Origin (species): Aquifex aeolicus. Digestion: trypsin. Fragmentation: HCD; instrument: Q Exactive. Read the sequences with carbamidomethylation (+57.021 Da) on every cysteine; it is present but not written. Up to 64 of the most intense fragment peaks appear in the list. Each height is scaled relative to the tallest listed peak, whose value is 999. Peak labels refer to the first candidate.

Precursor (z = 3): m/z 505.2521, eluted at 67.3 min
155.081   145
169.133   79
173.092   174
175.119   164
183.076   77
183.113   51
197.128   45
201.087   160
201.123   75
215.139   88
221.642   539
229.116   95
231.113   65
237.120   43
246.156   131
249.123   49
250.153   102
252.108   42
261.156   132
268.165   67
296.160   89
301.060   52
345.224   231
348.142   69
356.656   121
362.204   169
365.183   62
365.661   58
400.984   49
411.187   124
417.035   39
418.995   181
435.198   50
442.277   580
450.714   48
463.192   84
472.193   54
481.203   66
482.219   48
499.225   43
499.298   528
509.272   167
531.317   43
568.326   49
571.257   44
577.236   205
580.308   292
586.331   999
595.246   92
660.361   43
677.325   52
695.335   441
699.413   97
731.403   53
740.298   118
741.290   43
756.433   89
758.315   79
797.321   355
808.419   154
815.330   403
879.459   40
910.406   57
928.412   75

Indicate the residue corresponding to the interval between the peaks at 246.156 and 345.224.
Gap of 99.068 observed, consistent with residue mass 99.068 for valine (V).

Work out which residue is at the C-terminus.
Arginine (R).

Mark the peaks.
m/z 175.119: y1
m/z 246.156: y2
m/z 345.224: y3
m/z 442.277: y4
m/z 221.642: y4^2
m/z 499.298: y5
m/z 250.153: y5^2
m/z 586.331: y6
m/z 699.413: y7
m/z 756.433: y8
m/z 481.203: b4
m/z 595.246: b5
m/z 758.315: b6
m/z 815.330: b7
m/z 928.412: b8
m/z 463.192: b4-H2O
m/z 577.236: b5-H2O
m/z 740.298: b6-H2O
m/z 797.321: b7-H2O
m/z 910.406: b8-H2O
m/z 499.225: b9-H2O^2
m/z 155.081: int GP
m/z 169.133: int PV-CO
m/z 183.113: int LS-H2O
m/z 197.128: int PV
m/z 201.123: int LS
m/z 252.108: int HN
m/z 268.165: int PVA
m/z 472.193: int HNYG

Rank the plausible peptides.
EDVHNYGLSGPVAR (0.99)
Probably mixed in: EALDAFTNK/2 at m/z 504.75, with b2 201.087, y2 261.156, y3 362.204, y4 509.272, y5 580.308, y6 695.335, y7 808.419, y8 879.459